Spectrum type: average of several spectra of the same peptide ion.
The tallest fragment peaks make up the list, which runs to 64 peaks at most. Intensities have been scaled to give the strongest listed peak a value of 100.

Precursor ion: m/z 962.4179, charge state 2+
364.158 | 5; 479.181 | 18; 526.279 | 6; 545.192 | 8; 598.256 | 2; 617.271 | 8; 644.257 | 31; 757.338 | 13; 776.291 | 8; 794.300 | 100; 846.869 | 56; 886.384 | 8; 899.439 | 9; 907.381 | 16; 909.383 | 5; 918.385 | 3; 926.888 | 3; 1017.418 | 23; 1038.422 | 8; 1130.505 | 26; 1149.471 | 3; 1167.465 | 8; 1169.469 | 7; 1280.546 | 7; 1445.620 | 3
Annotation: y3 = 364.158, y4 = 479.181, internal PTDVL = 526.279, b5 = 545.192, b6 = 644.257, b7 = 757.338, y6-H2O = 776.291, y6 = 794.300, y14^2+ = 846.869, b8 = 886.384, y7 = 907.381, y15^2+ = 926.888, b9 = 1017.418, y8 = 1038.422, b10 = 1130.505, y9 = 1167.465, y10 = 1280.546, b12 = 1445.620
Candidates:
1) AC[Carbamidomethyl]PTDVLEMIP[Oxidation]W[Oxidation]DGC[Carbamidomethyl]K | 99%
Molecular formula: C81H126N20O28S3 | Matched intensity: 90% | Bonds covered: 10 of 15 | From protein: Photosystem I iron-sulfur center (psaC, P11601) | Location: 20-35 | Species: Zea mays | Residues whose order the peaks leave open: P3-D5, P11-W12, G14-K16

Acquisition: Taxon: Zea mays. These are CID spectra.